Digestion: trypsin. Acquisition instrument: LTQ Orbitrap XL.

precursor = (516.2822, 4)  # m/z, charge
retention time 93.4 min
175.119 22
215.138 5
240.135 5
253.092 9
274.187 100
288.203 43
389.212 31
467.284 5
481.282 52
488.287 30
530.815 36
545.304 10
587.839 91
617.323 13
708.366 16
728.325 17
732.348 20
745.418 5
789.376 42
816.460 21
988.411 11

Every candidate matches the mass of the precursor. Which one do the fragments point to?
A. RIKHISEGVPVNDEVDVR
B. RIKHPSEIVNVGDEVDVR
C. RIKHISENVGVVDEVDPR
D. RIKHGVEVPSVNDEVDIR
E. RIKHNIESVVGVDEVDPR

Candidate B.

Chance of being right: 0.99
Assigned peaks: 175.119 is y1 | 274.187 is y2 | 389.212 is y3 | 488.287 is y4 | 617.323 is y5 | 732.348 is y6 | 789.376 is y7 | 481.282 is b8^2+ | 530.815 is b9^2+ | 587.839 is b10^2+